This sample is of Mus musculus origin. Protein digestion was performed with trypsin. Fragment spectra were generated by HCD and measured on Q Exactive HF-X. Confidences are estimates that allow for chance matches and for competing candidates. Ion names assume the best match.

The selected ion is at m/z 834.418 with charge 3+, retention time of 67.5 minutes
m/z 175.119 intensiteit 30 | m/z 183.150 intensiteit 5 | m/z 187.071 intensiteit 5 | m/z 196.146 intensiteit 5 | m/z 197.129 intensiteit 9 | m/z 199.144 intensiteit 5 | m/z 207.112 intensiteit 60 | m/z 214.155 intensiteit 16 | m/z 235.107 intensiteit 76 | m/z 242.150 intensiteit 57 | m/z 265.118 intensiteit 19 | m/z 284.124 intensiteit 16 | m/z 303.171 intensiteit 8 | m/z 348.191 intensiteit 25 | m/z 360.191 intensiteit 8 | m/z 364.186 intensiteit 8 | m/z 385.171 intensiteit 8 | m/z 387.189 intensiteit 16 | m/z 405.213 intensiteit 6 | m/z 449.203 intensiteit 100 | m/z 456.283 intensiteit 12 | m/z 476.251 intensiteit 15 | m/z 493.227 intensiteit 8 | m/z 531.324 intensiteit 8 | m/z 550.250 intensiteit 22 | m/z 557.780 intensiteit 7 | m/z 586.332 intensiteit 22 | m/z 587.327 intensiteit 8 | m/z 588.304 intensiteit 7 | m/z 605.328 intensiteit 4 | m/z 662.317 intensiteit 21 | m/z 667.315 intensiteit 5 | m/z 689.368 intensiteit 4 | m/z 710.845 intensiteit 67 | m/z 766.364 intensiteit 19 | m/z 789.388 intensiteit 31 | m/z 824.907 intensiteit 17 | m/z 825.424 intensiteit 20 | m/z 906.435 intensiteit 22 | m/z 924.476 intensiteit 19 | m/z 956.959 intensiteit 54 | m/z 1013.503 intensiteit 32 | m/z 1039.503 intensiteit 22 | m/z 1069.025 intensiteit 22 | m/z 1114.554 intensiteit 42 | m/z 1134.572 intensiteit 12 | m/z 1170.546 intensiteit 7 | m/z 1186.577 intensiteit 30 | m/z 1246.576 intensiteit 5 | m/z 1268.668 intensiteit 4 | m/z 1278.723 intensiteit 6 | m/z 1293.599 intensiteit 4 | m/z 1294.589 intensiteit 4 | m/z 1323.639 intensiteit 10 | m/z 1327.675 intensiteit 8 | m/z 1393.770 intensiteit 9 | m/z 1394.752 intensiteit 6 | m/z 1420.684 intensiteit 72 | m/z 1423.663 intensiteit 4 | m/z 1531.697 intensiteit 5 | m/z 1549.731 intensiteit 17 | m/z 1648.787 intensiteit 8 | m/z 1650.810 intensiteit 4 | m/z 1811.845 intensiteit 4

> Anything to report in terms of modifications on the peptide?
None.

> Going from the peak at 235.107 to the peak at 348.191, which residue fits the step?
The spacing comes out at 113.084. That corresponds to leucine or isoleucine (L/I), residue mass 113.084.

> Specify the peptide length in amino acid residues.
20 amino acid residues.

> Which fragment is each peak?
175.119 → y1+
531.324 → y4+
924.476 → y7+
1039.503 → y8+
1186.577 → y9+
1323.639 → y10+
662.317 → y10++
1420.684 → y11+
710.845 → y11++
1549.731 → y12+
1648.787 → y13+
824.907 → y13++
1811.845 → y14+
906.435 → y14++
956.959 → y15++
1013.503 → y16++
235.107 → b2+
348.191 → b3+
476.251 → b4+
789.388 → b13++
1531.697 → y12-H2O+
766.364 → y12-H2O++
1069.025 → y17-NH3++
207.112 → a2+
214.155 → int. IQ-CO
242.150 → int. IQ
265.118 → int. TY
364.186 → int. TYV
405.213 → int. YIQ
456.283 → int. IQIT
493.227 → int. TYVE

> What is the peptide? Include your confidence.
AYIQITYVEPHFDTYELKDR [firm]

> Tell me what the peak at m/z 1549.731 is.
Ion y12+ is the peak at m/z 1549.731: the last 12 residues (EPHFDTYELKDR), charge 1+.

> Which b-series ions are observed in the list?
b2, b3, b4 and b13.